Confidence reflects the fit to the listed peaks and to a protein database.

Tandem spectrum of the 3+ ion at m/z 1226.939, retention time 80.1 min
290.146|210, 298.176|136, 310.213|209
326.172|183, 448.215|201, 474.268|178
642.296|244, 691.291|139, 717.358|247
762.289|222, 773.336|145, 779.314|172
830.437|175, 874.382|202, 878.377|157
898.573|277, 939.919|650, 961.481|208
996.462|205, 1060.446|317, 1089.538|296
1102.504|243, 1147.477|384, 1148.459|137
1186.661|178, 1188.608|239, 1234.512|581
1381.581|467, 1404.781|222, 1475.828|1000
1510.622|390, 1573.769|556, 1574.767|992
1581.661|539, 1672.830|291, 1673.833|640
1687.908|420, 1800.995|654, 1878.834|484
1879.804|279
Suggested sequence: LTLLSTIRPDFFAPDLPSIAEFSSGETMGHSADR (prob. 0.90)
Modified residues: none
Elemental formula: C163H252N42O53S
Calculated monoisotopic mass: 3677.8036 Da
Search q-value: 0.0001
From protein: acetyl-CoA C-acyltransferase (PSYICH_LOCUS14316, A0A9P0DD85)
Taxon: Psylliodes chrysocephalus
Measured neutral mass: 3677.795 Da
Matched peaks: 1475.828 -> b13; 1800.995 -> b16; 939.919 -> y18(2+); 1234.512 -> y12; 1581.661 -> y15; 1878.834 -> y18; 1381.581 -> y13; 1687.908 -> b15; 1510.622 -> y14; 1147.477 -> y11; 1060.446 -> y10; 898.573 -> b8; 642.296 -> y6; 1102.504 -> y21(2+); 1404.781 -> b12; 290.146 -> y2; 310.213 -> b3-H2O; 996.462 -> y19(2+); 874.382 -> y8; 448.215 -> y4; 326.172 -> internal PDL; 773.336 -> y7; 691.291 -> y13(2+); 298.176 -> internal LPS

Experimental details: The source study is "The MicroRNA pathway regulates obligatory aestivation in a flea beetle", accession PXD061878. Taxon: Psylliodes chrysocephalus. Conditions of this sample: material: whole body, adult females (pool of 4). Cleavage enzyme: trypsin. How were the spectra acquired? On Q Exactive, using HCD.